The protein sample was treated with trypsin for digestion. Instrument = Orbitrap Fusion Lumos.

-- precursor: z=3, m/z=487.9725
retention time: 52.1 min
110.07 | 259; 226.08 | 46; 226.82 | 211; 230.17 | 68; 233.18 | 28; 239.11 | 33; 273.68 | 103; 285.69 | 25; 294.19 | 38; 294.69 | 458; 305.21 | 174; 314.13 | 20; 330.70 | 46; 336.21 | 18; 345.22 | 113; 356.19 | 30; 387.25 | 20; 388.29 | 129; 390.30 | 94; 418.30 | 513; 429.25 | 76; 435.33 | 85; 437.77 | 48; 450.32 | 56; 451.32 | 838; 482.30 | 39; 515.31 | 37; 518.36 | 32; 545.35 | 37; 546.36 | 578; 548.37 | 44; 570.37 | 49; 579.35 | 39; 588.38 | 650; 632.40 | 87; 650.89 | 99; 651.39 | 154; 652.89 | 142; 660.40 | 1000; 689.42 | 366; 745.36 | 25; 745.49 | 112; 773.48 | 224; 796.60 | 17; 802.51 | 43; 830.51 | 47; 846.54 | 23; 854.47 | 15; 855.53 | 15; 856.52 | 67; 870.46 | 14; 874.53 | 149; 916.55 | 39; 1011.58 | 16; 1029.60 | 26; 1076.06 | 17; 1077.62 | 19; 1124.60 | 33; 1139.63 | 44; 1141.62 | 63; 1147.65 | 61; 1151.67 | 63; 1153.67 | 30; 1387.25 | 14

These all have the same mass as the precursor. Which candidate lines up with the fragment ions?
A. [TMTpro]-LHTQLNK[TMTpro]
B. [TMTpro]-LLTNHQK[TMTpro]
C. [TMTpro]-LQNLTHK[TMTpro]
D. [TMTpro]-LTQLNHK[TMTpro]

[TMTpro]-LQNLTHK[TMTpro], listed as C.

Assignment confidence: near certain
Peak assignments: 660.40 b3; 451.32 y1; 588.38 y2; 546.36 b2; 418.30 b1; 294.69 y2++; 689.42 y3; 110.07 immonium H; 773.48 b4; 305.21 whole tag; 874.53 b5; 345.22 y3++; 745.49 a4; 390.30 a1; 632.40 a3; 856.52 b5-H2O; 570.37 y2-H2O; 802.51 y4; 482.30 parent-NH3+++; 916.55 y5; 239.11 int TH; 518.36 a2; 356.19 int QNL; 846.54 a5; 336.21 y3-H2O++; 1011.58 b6